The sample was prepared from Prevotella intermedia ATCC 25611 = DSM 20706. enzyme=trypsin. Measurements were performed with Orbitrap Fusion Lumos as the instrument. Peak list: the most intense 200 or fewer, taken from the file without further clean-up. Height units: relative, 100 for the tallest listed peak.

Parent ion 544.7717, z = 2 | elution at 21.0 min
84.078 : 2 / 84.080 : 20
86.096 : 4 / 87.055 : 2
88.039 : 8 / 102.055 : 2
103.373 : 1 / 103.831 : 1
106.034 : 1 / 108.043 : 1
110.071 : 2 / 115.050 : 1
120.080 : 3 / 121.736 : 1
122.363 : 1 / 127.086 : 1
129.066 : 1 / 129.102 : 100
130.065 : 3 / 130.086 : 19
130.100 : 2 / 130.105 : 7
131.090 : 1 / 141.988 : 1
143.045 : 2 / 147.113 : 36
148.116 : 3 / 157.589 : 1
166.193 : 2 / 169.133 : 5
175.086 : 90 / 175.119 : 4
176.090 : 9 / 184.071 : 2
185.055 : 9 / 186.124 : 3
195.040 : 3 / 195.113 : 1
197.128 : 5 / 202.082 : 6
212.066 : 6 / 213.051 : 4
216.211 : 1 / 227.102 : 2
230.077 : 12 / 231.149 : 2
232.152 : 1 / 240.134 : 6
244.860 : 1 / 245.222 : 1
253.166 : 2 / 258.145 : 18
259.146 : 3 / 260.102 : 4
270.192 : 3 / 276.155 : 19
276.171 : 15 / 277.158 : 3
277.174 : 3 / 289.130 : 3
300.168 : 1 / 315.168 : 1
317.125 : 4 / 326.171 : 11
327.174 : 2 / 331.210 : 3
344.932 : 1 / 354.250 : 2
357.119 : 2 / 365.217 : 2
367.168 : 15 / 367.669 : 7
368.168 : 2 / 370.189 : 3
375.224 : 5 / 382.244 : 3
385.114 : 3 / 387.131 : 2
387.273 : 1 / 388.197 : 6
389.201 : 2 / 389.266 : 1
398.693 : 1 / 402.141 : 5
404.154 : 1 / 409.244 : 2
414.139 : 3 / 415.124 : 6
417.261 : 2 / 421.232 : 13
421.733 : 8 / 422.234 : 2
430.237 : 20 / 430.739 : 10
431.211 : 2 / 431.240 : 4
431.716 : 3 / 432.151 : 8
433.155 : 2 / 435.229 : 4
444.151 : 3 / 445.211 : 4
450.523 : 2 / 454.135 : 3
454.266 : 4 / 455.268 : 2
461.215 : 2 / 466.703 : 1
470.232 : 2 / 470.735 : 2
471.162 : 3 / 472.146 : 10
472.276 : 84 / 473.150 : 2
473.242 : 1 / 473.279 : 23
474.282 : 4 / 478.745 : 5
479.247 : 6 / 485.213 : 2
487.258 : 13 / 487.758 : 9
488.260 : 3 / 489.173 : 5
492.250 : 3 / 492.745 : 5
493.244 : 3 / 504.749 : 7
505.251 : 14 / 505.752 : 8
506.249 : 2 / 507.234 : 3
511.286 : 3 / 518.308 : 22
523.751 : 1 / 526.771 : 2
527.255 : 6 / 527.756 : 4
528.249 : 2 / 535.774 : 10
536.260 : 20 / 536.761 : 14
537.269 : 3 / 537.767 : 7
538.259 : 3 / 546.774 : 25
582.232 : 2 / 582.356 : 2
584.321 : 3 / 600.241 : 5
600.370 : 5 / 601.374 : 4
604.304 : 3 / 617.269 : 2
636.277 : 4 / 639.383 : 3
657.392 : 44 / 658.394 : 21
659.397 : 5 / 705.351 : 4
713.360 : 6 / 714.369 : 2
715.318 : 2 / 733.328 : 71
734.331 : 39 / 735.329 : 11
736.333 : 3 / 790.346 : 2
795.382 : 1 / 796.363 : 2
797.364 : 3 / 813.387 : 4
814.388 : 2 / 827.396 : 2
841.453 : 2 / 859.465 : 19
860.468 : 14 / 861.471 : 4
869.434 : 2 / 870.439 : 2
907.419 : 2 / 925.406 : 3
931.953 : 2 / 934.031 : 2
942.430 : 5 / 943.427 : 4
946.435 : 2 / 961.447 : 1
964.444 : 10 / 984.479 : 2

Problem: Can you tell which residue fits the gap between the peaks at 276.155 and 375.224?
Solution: Gap: 99.069 | Match: valine (V) | Residue mass: 99.068

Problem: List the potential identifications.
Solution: DNW(+15.99)GKPVEK
Match probability: 0.90

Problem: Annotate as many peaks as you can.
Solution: 129.10: y1-18; 472.28: y4; 657.39: y6; 147.11: y1; 473.28: y4 isotope; 658.39: y6 isotope; 84.08: immonium K-17; 536.26: p-17^2+; 430.24: y7^2+; 276.16: y2; 130.09: y1-17; 859.47: y7; 258.15: y2-18; 536.76: p-17^2+ isotope; 860.47: y7 isotope; 487.26: y8^2+; 421.23: y7-18^2+; 230.08: b2; 326.17: int. PVE; 430.74: y7^2+ isotope; 472.15: b4-17; 487.76: y8^2+ isotope; 88.04: a1; 421.73: y7-18^2+ isotope; 432.15: b3; 202.08: a2; 388.20: int. W(+15.99)GK; 212.07: b2-18; 415.12: b3-17; 197.13: int. PV; 600.37: y5; 659.40: y6 2nd isotope; 489.17: b4; 169.13: int. PV-28; 600.24: b5-17; 375.22: y3; 942.43: b8; 478.75: y8-17^2+; 454.27: y4-18; 317.13: int. NW(+15.99); 213.05: b2-17; 474.28: y4 2nd isotope; 431.24: y7^2+ 2nd isotope; 260.10: int. W(+15.99)G; 601.37: y5 isotope; 813.39: b7; 861.47: y7 2nd isotope; 943.43: b8 isotope; 148.12: y1 isotope; 289.13: int. NW(+15.99)-28; 259.15: y2-18 isotope; 186.12: int. GK; 639.38: y6-18; 488.26: y8^2+ 2nd isotope; 382.24: int. GKPV; 471.16: b4-18; 925.41: b8-17; 277.16: y2 isotope; 414.14: b3-18; 796.36: b7-17; 617.27: b5; 422.23: y7-18^2+ 2nd isotope; 582.36: y5-18; 102.06: immonium E; 473.15: b4-17 isotope; 455.27: y4-18 isotope; 841.45: y7-18; 814.39: b7 isotope; 389.20: int. W(+15.99)GK isotope; 87.06: immonium N; 327.17: int. PVE isotope; 433.16: b3 isotope; 131.09: y1-17 isotope; 795.38: b7-18; 404.15: a3

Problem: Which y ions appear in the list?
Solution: y1, y2, y3, y4, y5, y6, y7 and y8.

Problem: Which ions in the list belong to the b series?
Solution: b2, b3, b4, b5, b7 and b8.

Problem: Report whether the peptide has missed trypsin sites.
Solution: Zero missed sites.